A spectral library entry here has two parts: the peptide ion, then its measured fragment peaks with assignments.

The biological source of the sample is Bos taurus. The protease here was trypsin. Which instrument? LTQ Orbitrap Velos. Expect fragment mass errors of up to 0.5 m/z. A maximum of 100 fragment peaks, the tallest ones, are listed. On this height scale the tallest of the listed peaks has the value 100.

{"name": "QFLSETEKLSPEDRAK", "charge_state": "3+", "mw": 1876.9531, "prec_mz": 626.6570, "moz": [258.23, 358.36, 371.31, 372.41, 401.85, 458.35, 473.57, 489.41, 497.56, 521.00, 522.31, 529.88, 535.05, 536.11, 537.25, 543.36, 555.66, 559.37, 562.38, 564.56, 570.13, 572.25, 573.54, 574.48, 576.63, 578.02, 578.72, 580.12, 581.45, 582.34, 583.38, 584.46, 585.48, 586.52, 587.36, 588.38, 589.50, 590.39, 591.08, 591.80, 593.18, 594.13, 595.06, 596.28, 597.19, 598.37, 599.45, 600.47, 637.50, 645.40, 662.65, 672.58, 681.27, 686.44, 688.40, 690.42, 692.79, 693.59, 694.45, 697.50, 701.83, 709.39, 714.68, 715.44, 716.41, 730.23, 736.59, 739.13, 739.95, 743.54, 744.52, 745.62, 746.40, 754.26, 758.70, 759.53, 760.96, 764.25, 775.57, 776.59, 784.35, 791.36, 792.20, 793.14, 796.54, 802.15, 803.16, 808.52, 810.35, 817.41, 832.90, 857.58, 866.31, 867.06, 875.59, 890.45, 915.47, 925.43, 961.59, 1059.50], "intensity": [9, 23, 8, 8, 18, 10, 8, 15, 12, 22, 25, 30, 18, 10, 8, 14, 10, 12, 8, 11, 8, 9, 36, 15, 8, 47, 10, 8, 10, 10, 11, 9, 12, 29, 20, 10, 14, 9, 8, 28, 10, 20, 14, 13, 11, 10, 12, 20, 26, 8, 10, 10, 10, 10, 10, 12, 18, 9, 8, 13, 25, 10, 11, 54, 17, 10, 19, 57, 12, 17, 11, 87, 12, 10, 18, 20, 17, 14, 10, 10, 13, 16, 8, 16, 9, 100, 17, 21, 13, 11, 8, 9, 8, 9, 9, 16, 10, 11, 16, 8], "ion": ["", "", "", "", "", "y(8) 2+ or b(4)-H2O", "", "y(4)", "", "", "y(9) 2+", "b(9)-H2O 2+", "", "", "", "", "", "", "", "", "", "", "b(10)-H2O 2+", "", "", "b(15) 3+ or y(10)-H2O 2+", "", "", "", "", "", "", "", "", "", "", "", "", "", "", "", "", "", "", "", "", "", "", "y(11) 2+", "", "", "", "", "", "", "", "", "", "", "", "y(12) 2+", "", "", "y(6)", "y(6) isotope", "", "", "", "", "", "", "y(13) 2+", "", "", "", "", "", "", "", "", "", "", "", "", "", "y(14) 2+", "", "", "", "b(7)-H2O", "", "", "", "", "y(15) 2+", "", "y(8)", "", "", "b(9)-NH3"]}
Confidence: 99%

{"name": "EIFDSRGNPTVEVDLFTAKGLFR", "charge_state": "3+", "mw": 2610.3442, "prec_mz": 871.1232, "moz": [396.91, 415.31, 427.35, 452.44, 470.45, 492.34, 493.46, 526.91, 541.44, 550.39, 590.72, 595.33, 599.79, 600.49, 608.84, 620.44, 621.53, 634.11, 641.13, 655.58, 664.50, 673.61, 689.56, 691.52, 692.59, 697.50, 698.49, 703.47, 705.29, 711.43, 714.02, 745.70, 747.89, 762.40, 771.07, 772.25, 775.53, 780.36, 790.76, 792.46, 793.55, 814.25, 828.35, 829.65, 838.08, 840.77, 841.48, 843.74, 844.64, 845.53, 901.43, 902.47, 919.46, 920.60, 921.51, 928.58, 932.10, 937.63, 938.51, 939.54, 940.53, 941.61, 959.49, 983.24, 993.68, 1006.29, 1020.29, 1031.51, 1032.51, 1045.16, 1052.55, 1053.73, 1054.53, 1055.26, 1070.99, 1081.53, 1099.45, 1111.73, 1117.61, 1150.58, 1167.60, 1168.61, 1169.66, 1182.88, 1185.32, 1186.13, 1196.68, 1198.58, 1199.59, 1216.52, 1217.62, 1266.72, 1267.77, 1345.66, 1346.59, 1395.70, 1396.77, 1444.71, 1559.72, 1560.78], "intensity": [9, 7, 8, 8, 11, 44, 14, 39, 8, 9, 8, 8, 11, 9, 8, 33, 13, 23, 12, 7, 11, 15, 7, 35, 12, 11, 22, 76, 9, 15, 8, 7, 9, 7, 12, 10, 9, 7, 14, 92, 36, 7, 24, 11, 8, 7, 8, 7, 8, 17, 17, 12, 39, 21, 8, 8, 10, 10, 7, 100, 47, 11, 8, 7, 8, 7, 9, 17, 9, 10, 22, 22, 18, 16, 8, 8, 8, 8, 10, 8, 50, 38, 12, 7, 33, 14, 8, 9, 8, 21, 13, 13, 7, 16, 9, 17, 12, 9, 10, 7], "ion": ["y(7) 2+", "", "", "", "y(8) 2+", "y(4)", "y(4) isotope", "y(9) 2+ or y(14)-H2O 3+", "", "", "", "", "", "", "b(11) 2+", "y(5)", "y(5) isotope", "y(11) 2+", "", "", "b(12)-H2O 2+", "b(12) 2+", "y(12)-H2O 2+", "y(6)", "y(6) isotope", "", "y(12) 2+", "y(19) 3+", "", "", "b(13)-H2O 2+", "", "y(13) 2+", "", "", "", "y(7)-NH3", "b(14) 2+", "", "y(7)", "y(7) isotope", "", "", "", "y(15)-H2O 2+", "", "", "", "", "", "b(8)-H2O or b(16)-H2O 2+", "", "b(8)", "b(8) isotope", "", "", "", "", "", "y(8)", "y(8) isotope", "", "", "", "", "", "", "", "", "", "y(9)", "", "", "", "", "", "b(10)-H2O", "y(20) 2+", "b(10)", "y(10)-NH3", "y(10)", "y(10) isotope", "", "", "y(21) 2+", "", "", "b(11)-H2O", "", "b(11)", "b(11) isotope", "y(11)", "y(11) isotope", "b(12)", "b(12) isotope", "y(12)", "y(12) isotope", "b(13)", "b(14)", "b(14) isotope"]}
Confidence: 99%